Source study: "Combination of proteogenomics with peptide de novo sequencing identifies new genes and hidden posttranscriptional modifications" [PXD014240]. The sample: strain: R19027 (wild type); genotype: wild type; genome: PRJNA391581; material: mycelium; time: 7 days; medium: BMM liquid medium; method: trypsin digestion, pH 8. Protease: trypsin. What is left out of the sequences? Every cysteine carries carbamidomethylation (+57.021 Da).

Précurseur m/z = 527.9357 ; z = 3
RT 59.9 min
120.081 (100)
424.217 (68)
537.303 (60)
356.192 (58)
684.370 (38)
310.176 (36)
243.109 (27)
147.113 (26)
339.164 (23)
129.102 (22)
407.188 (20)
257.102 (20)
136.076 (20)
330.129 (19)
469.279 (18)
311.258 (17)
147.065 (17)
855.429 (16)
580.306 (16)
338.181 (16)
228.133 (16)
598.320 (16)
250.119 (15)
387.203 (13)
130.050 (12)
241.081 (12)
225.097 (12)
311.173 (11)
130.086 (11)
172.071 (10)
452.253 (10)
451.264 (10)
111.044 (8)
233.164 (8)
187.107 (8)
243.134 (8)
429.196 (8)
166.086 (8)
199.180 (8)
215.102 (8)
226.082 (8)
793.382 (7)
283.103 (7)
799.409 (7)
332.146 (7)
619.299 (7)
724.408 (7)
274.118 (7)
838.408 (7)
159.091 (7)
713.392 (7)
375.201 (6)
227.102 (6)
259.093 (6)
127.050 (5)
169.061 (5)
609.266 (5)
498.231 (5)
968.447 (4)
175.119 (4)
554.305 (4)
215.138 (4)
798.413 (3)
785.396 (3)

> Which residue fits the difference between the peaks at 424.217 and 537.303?
Taking the difference yields 113.086, in agreement with leucine or isoleucine (L/I), residue mass 113.084.

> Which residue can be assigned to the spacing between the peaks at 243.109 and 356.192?
The step is 113.083; leucine or isoleucine (L/I) has residue mass 113.084 and matches it.

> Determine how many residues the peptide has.
A total of 13 residues.

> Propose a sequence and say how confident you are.
QNLLEEGNFINYK, firm

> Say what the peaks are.
y(1) 147.113
y(2) 310.176
y(3) 424.217
y(4) 537.303
y(5) 684.370
y(6) 798.413
y(7) 855.429
b(2) 243.109
b(3) 356.192
b(4) 469.279
b(5) 598.320
y(1)-H2O 129.102
y(1)-NH3 130.086
y(3)-NH3 407.188
y(7)-NH3 838.408
b(2)-H2O 225.097
b(2)-NH3 226.082
b(3)-H2O 338.181
b(3)-NH3 339.164
b(4)-H2O 451.264
b(4)-NH3 452.253
b(5)-H2O 580.306
int(GN) 172.071
int(LE-CO) 215.138
int(NL) 228.133
int(EE-H2O) 241.081
int(LE) 243.134
int(EE) 259.093
int(NFI) 375.201
int(LEEG) 429.196
imm(F) 120.081
imm(Y) 136.076